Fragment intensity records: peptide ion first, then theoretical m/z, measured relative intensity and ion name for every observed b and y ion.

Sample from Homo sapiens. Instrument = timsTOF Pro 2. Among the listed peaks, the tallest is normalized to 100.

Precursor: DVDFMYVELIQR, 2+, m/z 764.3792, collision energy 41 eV
(215.103) 23 [b2+]
(303.178) 36 [y2+]
(330.130) 51 [b3+]
(416.262) 21 [y3+]
(477.198) 69 [b4+]
(529.346) 54 [y4+]
(608.238) 19 [b5+]
(658.388) 56 [y5+]
(757.457) 81 [y6+]
(771.302) 30 [b6+]
(870.370) 19 [b7+]
(920.520) 50 [y7+]
(999.413) 22 [b8+]
(1051.560) 100 [y8+]
(1112.497) 33 [b9+]
(1198.629) 18 [y9+]
(1313.656) 19 [y10+]

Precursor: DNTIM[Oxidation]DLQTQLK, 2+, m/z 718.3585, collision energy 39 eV
(444.209) 16 [b4+]
(591.244) 57 [b5+]
(617.362) 71 [y5+]
(730.446) 25 [y6+]
(819.355) 57 [b7+]
(845.473) 19 [y7+]
(947.414) 35 [b8+]
(992.508) 100 [y8+]
(1105.592) 37 [y9+]

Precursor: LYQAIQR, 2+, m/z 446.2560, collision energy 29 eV
(303.178) 59 [y2+]
(416.262) 65 [y3+]
(487.299) 95 [y4+]
(615.357) 100 [y5+]
(778.421) 38 [y6+]

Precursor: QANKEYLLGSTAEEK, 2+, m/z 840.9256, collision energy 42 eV
(276.155) 40 [y2+]
(314.146) 27 [b3+]
(405.198) 48 [y3+]
(476.235) 71 [y4+]
(571.283) 100 [b5+]
(577.283) 67 [y5+]
(664.315) 75 [y6+]
(721.336) 99 [y7+]
(734.347) 78 [b6+]
(834.420) 31 [y8+]
(847.431) 20 [b7+]
(947.504) 43 [y9+]
(960.515) 63 [b8+]
(1017.536) 80 [b9+]
(1110.568) 42 [y10+]
(1239.610) 48 [y11+]
(1276.653) 22 [b12+]
(1367.705) 41 [y12+]
(1405.696) 46 [b13+]
(1481.748) 24 [y13+]
(1534.738) 9 [b14+]

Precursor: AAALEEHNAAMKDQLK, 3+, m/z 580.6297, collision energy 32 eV
(578.301) 73 [y10++]
(642.822) 100 [y11++]
(707.343) 88 [y12++]
(763.885) 58 [y13++]
(799.404) 43 [y14++]
(833.455) 49 [y7+]
(834.922) 70 [y15++]
(904.492) 18 [y8+]
(1018.535) 46 [y9+]

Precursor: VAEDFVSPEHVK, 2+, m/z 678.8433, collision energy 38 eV
(300.155) 35 [b3+]
(415.182) 37 [b4+]
(512.283) 35 [y4+]
(562.251) 32 [b5+]
(609.336) 50 [y5+]
(661.319) 24 [b6+]
(696.367) 100 [y6+]
(795.436) 55 [y7+]
(942.504) 25 [y8+]
(974.447) 17 [b9+]
(1057.531) 69 [y9+]
(1111.505) 42 [b10+]
(1186.574) 35 [y10+]
(1257.611) 30 [y11+]

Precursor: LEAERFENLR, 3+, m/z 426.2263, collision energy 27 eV
(402.246) 35 [y3+]
(417.733) 51 [y6++]
(482.254) 54 [y7++]
(517.773) 77 [y8++]
(531.289) 76 [y4+]
(582.294) 100 [y9++]
(678.357) 51 [y5+]
(875.426) 45 [b7+]
(989.469) 12 [b8+]

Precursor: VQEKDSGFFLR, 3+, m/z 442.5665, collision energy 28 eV
(435.271) 67 [y3+]
(485.261) 100 [y8++]
(485.272) 63 [b4+]
(582.340) 60 [y4+]
(600.299) 33 [b5+]
(613.812) 67 [y10++]
(639.361) 36 [y5+]
(726.393) 50 [y6+]
(744.352) 39 [b7+]
(841.420) 69 [y7+]
(969.515) 38 [y8+]
(1098.558) 7 [y9+]

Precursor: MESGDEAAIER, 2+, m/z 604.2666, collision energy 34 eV
(559.320) 43 [y5+]
(688.362) 52 [y6+]
(803.389) 100 [y7+]
(860.411) 59 [y8+]
(947.443) 39 [y9+]